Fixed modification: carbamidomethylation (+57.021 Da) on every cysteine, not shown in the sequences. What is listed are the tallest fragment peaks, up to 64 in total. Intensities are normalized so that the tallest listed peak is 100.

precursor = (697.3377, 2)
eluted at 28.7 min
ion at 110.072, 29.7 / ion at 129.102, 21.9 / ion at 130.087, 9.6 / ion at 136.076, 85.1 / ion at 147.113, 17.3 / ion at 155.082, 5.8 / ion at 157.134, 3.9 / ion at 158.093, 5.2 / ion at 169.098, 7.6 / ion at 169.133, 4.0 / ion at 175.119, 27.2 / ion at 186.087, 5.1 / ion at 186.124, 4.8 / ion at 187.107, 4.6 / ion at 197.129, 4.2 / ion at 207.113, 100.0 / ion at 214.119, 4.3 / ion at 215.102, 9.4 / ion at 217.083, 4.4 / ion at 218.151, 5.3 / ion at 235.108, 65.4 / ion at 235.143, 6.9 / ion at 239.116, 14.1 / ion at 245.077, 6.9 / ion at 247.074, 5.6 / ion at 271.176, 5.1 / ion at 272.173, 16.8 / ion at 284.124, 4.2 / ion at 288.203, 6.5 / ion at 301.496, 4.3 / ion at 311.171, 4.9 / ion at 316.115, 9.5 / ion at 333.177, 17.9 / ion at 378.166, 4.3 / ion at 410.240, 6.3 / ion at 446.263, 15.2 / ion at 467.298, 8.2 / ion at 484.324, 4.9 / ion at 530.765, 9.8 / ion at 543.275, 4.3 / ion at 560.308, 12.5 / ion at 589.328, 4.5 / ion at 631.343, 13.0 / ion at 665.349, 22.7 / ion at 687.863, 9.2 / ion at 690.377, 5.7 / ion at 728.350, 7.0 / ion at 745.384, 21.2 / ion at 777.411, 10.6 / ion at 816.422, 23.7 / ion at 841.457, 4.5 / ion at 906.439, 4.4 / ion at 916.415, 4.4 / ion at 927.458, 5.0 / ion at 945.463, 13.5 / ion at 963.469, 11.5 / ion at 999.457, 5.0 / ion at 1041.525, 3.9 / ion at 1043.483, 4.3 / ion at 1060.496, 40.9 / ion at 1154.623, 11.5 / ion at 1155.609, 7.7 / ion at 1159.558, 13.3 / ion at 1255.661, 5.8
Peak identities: 147.113 = y1, 333.177 = y3, 446.263 = y4, 560.308 = y5, 631.343 = y6, 745.384 = y7, 816.422 = y8, 945.463 = y9, 1060.496 = y10, 1159.558 = y11, 235.108 = b2, 129.102 = y1-H2O, 130.087 = y1-NH3, 543.275 = y5-NH3, 728.350 = y7-NH3, 927.458 = y9-H2O, 1043.483 = b10-H2O, 207.113 = a2, 158.093 = internal-AN-CO, 186.087 = internal-AN, 187.107 = internal-VD-CO, 215.102 = internal-VD, 217.083 = internal-DE-CO, 245.077 = internal-DE, 316.115 = internal-DEA, 378.166 = internal-YVD, 136.076 = immonium Y
Putative peptide: AYVDEANANLGEK
Conf.: 99%
Formula: C59H92N16O23
Mass error: +6.3 ppm
Matched intensity: 64%
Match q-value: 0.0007
Source protein: Elongation factor Ts (tsf, A0ABY6ICE8)
Position in protein: 126-138
Taxon: Streptomyces peucetius
Precursor neutral mass: 1392.661 Da
Peptide ends: one end was not made by the enzyme
Order taken from the database: A1-Y2, G11-E12

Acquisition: Organism: Streptomyces peucetius subsp. caesius. Digestion enzyme: trypsin. The instrument was Q Exactive HF, and the fragmentation method was HCD.